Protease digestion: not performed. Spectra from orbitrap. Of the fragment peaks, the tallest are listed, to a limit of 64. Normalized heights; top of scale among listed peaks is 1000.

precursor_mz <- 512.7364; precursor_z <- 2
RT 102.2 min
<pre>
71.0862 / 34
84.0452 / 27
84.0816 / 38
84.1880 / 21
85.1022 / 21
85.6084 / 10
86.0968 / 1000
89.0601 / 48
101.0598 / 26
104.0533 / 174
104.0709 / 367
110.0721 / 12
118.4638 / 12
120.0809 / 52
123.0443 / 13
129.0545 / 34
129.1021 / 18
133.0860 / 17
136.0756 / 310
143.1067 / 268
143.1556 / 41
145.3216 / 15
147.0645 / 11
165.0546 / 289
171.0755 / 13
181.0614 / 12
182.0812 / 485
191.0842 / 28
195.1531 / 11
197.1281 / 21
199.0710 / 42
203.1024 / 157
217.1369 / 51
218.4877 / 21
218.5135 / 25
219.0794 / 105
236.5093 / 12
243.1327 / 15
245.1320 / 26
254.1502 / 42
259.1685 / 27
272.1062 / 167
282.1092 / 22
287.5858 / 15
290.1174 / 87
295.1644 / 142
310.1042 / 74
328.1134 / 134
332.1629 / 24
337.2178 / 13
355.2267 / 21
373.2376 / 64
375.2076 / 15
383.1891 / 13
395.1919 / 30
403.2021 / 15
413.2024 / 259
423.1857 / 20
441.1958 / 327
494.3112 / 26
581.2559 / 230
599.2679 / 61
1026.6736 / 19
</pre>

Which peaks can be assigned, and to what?
mz,ion
182.0812,y1 +Y
295.1644,y2 +L
199.0710,b2 +(-17.03)-QS
328.1134,b3 +E
441.1958,b4 +I
599.2679,b6 +AS
181.0614,b2-H2O
310.1042,b3-H2O
423.1857,b4-H2O
581.2559,b6-H2O
84.0452,a1
171.0755,a2
413.2024,a4
191.0842,internal SM-CO
217.1369,internal ML-CO
219.0794,internal SM
243.1327,internal EI
245.1320,internal ML
272.1062,internal ASM-H2O
290.1174,internal ASM
332.1629,internal SML
403.2021,internal IASM
86.0968,immonium L/I
104.0533,immonium M
136.0756,immonium Y

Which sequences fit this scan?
{"(-17.03)-QSEIASMLY": "very high"}